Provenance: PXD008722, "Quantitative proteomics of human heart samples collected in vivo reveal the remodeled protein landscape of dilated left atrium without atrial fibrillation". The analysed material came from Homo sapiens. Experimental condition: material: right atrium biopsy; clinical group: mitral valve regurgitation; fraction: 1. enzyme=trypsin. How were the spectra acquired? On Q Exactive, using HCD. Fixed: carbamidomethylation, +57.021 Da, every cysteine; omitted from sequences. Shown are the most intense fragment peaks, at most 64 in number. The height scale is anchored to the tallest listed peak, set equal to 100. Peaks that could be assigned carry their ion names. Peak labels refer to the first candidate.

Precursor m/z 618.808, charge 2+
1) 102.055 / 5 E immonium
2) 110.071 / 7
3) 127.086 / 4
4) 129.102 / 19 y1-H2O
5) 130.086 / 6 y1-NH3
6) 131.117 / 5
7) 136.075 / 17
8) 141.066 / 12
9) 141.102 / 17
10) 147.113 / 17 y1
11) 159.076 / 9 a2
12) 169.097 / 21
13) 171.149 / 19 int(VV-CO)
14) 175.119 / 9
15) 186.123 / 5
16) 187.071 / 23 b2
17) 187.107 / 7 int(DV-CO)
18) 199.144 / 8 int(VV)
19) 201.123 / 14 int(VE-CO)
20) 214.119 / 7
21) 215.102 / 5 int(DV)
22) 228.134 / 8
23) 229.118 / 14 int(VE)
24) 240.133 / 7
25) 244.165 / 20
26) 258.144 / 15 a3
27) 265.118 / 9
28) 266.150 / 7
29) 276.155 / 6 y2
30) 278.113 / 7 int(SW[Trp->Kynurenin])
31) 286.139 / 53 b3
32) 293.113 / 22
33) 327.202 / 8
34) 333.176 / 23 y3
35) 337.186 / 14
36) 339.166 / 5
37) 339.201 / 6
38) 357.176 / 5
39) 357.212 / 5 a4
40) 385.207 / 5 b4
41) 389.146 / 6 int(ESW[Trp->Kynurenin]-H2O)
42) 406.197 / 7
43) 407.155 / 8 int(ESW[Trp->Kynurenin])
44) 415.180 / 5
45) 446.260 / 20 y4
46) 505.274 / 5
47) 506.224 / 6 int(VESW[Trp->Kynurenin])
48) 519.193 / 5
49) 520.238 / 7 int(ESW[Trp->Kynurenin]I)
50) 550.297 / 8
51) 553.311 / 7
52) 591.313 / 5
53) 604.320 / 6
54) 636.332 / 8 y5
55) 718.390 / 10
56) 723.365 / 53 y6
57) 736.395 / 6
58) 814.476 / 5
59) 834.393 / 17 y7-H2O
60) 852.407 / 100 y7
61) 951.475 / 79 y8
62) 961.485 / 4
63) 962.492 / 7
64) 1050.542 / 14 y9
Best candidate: ADVVESW[Trp->Kynurenin]IGEK
Chance of being right: 90%
Formula: C54H85N13O20
Monoisotopic mass: 1235.6034 Da
Explained intensity: 66%
Cleavages seen: 9 of 10
Source protein: Spectrin alpha chain, non-erythrocytic 1 (SPTAN1, Q13813)
Protein positions: 1985-1995
Protein's organism: Homo sapiens
Precursor neutral mass: 1235.601 Da